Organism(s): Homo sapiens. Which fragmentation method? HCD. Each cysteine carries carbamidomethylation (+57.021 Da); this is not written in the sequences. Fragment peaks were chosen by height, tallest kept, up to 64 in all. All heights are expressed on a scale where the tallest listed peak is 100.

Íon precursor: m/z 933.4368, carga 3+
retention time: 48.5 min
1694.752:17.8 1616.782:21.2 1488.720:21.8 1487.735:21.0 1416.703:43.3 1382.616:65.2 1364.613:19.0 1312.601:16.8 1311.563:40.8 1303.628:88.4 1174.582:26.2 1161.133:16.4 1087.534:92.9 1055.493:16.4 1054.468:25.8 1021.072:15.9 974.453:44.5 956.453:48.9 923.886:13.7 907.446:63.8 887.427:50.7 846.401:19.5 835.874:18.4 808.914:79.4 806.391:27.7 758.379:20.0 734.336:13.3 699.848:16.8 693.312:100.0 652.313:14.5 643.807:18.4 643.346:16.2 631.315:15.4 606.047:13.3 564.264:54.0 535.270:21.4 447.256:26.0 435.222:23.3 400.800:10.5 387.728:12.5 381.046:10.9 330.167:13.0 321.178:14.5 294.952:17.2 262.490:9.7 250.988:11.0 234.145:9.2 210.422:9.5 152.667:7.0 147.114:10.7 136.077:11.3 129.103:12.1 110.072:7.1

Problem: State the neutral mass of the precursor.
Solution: 2797.289 Da = 3 × (m/z − 1.00728).

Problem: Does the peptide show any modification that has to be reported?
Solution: Yes, it has oxidation on M17.

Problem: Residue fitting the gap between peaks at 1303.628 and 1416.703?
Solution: Spacing 113.075 -> leucine or isoleucine (L/I), residue mass 113.084.

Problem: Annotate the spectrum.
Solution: 129.103 y1-H2O; 147.114 y1; 234.145 y2; 321.178 y3; 330.167 int. TID; 435.222 y4; 535.270 b10-H2O²⁺; 564.264 y5; 643.346 b6; 643.807 b12-NH3²⁺; 652.313 b12²⁺; 693.312 y6; 699.848 b13-H2O²⁺; 758.379 b7; 806.391 y7; 887.427 b8; 907.446 y8; 956.453 y17²⁺; 974.453 b9; 1054.468 y9; 1087.534 b10; 1174.582 b11; 1303.628 b12; 1311.563 y11; 1312.601 y24-H2O²⁺; 1364.613 y12-H2O; 1382.616 y12; 1416.703 b13; 1487.735 b14; 1616.782 b15; 1694.752 y15-NH3

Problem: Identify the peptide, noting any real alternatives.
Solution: RGSQTIDESLSELAEQM[Oxidation]TIEENSSK 0.90

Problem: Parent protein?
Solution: Cyclin-dependent kinase 17 (CDK17, Q00537), residues 13 to 37.

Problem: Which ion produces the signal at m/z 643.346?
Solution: The signal at m/z 643.346 corresponds to b6, namely the first 6 residues (RGSQTI), charge 1+.

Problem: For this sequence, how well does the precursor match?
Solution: The error is -1.4 ppm relative to the theoretical m/z of 933.4381.